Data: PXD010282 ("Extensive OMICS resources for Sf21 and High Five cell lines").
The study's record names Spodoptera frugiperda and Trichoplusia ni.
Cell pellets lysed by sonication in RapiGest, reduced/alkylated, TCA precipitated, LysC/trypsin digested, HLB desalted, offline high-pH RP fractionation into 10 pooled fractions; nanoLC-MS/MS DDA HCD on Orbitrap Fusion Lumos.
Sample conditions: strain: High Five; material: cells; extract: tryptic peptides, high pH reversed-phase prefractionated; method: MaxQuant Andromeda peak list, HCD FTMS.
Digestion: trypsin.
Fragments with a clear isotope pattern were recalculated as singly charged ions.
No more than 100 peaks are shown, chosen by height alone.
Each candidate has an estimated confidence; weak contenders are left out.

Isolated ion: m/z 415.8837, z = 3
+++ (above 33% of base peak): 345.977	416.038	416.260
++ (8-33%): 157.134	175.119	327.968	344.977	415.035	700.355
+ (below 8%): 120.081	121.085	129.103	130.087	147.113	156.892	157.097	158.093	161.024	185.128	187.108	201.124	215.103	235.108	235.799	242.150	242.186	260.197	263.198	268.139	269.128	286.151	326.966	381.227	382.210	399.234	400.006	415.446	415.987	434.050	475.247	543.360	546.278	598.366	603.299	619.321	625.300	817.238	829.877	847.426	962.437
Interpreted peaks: 175.119 y1 +R, 475.247 y3 +HY, 546.278 y4 +A, 603.299 y5 +G, 847.426 y7 +FP, 962.437 y8 +D, 185.128 b2 +AL, 700.355 b7, 158.093 y1-17, 157.134 a2, 120.081 immonium F, 121.085 immonium F isotope
Putative IDs:
#1 ALVDFPGAHYR	high, 99%
Chemical formula: C58H84N16O15
Error: -0.7 ppm
Explained intensity: 19%
Source protein: Trifunctional purine biosynthetic protein adenosine-3 (LOC113499068, A0A7E5W3W1)
Taxon: Trichoplusia ni
Observed mass: 1244.629 Da
Order not shown by the fragments: A1-L2, F5-P6, H9-Y10